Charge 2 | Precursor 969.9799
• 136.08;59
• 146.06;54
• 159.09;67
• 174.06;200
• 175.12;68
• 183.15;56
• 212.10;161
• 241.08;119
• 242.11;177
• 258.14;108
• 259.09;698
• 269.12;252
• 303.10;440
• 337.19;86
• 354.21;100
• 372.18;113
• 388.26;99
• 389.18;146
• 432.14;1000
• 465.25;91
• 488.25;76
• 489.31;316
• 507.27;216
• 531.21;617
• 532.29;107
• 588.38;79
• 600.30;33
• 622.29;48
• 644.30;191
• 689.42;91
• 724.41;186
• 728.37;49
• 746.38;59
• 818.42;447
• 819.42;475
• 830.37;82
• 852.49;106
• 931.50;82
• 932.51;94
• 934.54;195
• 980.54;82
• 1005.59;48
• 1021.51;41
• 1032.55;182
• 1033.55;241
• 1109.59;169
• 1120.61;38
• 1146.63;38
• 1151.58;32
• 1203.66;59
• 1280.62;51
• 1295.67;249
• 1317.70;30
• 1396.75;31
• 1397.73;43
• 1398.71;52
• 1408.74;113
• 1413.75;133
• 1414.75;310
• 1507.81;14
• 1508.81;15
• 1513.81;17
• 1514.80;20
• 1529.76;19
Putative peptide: [+42.0106]-MEEVIWEQYTVTLQK - 99%
PTMs: acetylation on the N-terminus
Chemical formula: C88H135N19O28S
Theoretical neutral mass: 1937.9445 Da
Mass error: +0.4 ppm
Explained intensity: 51%
Bonds covered: 12 of 14
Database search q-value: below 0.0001
Protein: Tight junction protein 2 (Tjp2, Q9Z0U1)
Taxon: Mus musculus
Precursor neutral mass: 1937.945 Da
Identified fragments:
136.08	imm(Y)
146.06	a1
159.09	imm(W)
174.06	b1
241.08	int. EE-H2O
258.14	y2-NH3
259.09	int. EE
303.10	b2
388.26	y3
432.14	b3
489.31	y4
531.21	b4
588.38	y5
644.30	b5
689.42	y6
830.37	b6
852.49	y7
980.54	y8
1109.59	y9
1295.67	y10
1408.74	y11
1507.81	y12
1508.81	y12 13C

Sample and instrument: The sample was obtained from Mus musculus. Experimental condition: material: nuclear extract; extract: GFP-trap immunoprecipitate. Protein cleavage by trypsin. For these measurements the instrument was Q Exactive HF-X and fragmentation was done by HCD.